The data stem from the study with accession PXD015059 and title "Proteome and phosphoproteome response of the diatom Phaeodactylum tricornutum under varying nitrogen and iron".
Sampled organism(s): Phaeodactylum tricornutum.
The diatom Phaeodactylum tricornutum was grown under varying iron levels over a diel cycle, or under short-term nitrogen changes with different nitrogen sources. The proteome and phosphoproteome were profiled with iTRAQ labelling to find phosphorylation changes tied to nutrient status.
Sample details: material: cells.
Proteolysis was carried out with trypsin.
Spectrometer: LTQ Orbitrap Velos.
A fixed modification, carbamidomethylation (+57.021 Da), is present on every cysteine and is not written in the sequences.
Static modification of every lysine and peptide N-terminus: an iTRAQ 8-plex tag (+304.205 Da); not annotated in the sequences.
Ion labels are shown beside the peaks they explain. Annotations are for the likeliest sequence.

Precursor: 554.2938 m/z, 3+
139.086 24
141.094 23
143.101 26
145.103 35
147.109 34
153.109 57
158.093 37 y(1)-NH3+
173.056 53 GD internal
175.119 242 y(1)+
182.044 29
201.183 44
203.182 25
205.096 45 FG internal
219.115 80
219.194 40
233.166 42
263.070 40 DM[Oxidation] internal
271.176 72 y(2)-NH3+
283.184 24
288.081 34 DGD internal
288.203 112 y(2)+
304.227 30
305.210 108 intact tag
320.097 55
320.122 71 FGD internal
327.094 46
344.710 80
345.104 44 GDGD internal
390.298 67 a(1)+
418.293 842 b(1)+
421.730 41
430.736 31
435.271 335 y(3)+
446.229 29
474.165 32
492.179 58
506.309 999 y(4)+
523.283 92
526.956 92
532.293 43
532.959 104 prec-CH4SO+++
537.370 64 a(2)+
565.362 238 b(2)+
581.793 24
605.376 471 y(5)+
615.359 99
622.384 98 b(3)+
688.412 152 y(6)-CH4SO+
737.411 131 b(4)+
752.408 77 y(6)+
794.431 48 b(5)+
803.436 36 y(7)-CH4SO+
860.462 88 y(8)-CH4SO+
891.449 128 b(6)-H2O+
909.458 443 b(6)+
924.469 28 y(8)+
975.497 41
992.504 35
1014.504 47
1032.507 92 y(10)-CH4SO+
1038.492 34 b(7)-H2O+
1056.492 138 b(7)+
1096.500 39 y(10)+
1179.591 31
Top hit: LFGDGDM[Oxidation]VAFLR
Match probability: 99%
Modifications: oxidation on M7 | Elemental formula: C68[13C]7H117N18[15N]O21S | Precursor error: -0.1 ppm | Intensity explained: 80% | Bonds covered: 11 of 11 | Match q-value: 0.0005 | Protein: YdbS-like PH domain-containing protein (PTTT1_LOCUS22544, A0A8J9X4Q9) | Location: 89-100 | Species: Phaeodactylum tricornutum | Observed mass: 1659.860 Da | Order not fixed by the main ion series: none